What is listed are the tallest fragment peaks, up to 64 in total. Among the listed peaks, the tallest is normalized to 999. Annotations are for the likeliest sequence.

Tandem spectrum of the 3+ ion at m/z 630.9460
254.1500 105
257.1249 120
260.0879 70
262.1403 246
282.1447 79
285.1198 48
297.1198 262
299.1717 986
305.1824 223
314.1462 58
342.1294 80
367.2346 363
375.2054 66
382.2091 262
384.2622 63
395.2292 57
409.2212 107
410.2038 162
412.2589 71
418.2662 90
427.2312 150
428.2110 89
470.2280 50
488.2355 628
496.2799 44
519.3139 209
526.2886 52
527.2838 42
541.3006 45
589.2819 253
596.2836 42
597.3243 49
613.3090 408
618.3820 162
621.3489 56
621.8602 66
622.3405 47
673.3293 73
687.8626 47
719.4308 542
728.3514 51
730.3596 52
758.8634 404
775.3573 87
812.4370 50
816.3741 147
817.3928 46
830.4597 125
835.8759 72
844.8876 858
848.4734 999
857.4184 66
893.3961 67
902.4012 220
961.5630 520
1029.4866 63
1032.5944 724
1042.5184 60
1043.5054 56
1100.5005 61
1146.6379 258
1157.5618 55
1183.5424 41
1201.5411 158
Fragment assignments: y2 at 262.1403 | y4 at 488.2355 | y5 at 589.2819 | y6 at 775.3573 | y10++ at 673.3293 | y11++ at 730.3596 | y12++ at 758.8634 | y13++ at 816.3741 | y14++ at 844.8876 | y15++ at 902.4012 | b3 at 260.0879 | y4-H2O at 470.2280 | y14-H2O++ at 835.8759 | y15-H2O++ at 893.3961 | int PED at 342.1294
Top hit: SDGDGNLRDWWTPEDK
Probability correct: 0.99
Calculated mass: 1889.8180 Da
Matched intensity: 28%
Cleavages seen: 10 of 15
Species: Myxococcus xanthus

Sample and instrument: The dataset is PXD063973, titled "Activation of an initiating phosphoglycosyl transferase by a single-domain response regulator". The sample under study is from Myxococcus xanthus DK 1622. The sample: strain: DK1622 background; material: cells. Protease used: trypsin. Acquisition: HCD on Orbitrap Exploris 480.